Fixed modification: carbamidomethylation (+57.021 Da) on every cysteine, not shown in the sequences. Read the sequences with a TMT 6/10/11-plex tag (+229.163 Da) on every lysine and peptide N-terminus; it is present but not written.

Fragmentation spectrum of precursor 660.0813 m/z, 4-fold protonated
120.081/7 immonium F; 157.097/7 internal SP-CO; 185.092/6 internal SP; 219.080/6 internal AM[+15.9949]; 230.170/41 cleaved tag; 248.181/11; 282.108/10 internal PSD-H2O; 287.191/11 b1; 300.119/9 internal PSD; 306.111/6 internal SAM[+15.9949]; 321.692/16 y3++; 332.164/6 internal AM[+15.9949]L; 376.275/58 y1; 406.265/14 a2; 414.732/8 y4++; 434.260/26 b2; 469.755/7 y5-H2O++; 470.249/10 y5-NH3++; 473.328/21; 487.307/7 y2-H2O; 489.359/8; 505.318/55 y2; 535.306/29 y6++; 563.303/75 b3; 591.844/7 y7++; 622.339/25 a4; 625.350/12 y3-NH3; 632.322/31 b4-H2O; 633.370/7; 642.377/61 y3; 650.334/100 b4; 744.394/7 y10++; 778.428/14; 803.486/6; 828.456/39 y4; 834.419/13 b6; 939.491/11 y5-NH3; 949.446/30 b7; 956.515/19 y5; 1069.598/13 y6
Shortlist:
1. GFESPSDNSSAM[+15.9949]LLQWHEK [0.99]
Chemical formula: C110[13C]8H179N27[15N]2O37S; Intensity explained: 92%; Backbone bonds with an ion: 14 of 18; Protein: Actin-related protein 2/3 complex subunit 5 (ARPC5, O15511); Protein positions: 113-131; Observed mass: 2636.296 Da; Stretches of unproven order: P5-S6, N8-S9, S10-M12

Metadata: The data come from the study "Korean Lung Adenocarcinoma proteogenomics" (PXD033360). Species: Homo sapiens. Conditions of this sample: material: lung tissue; clinical group: never-smoker lung adenocarcinoma without EGFR or ALK alteration; extract: tryptic peptides, high-pH reversed-phase fraction, global proteome; fraction: 10. Digestion enzyme: trypsin. Instrument: Q Exactive, HCD.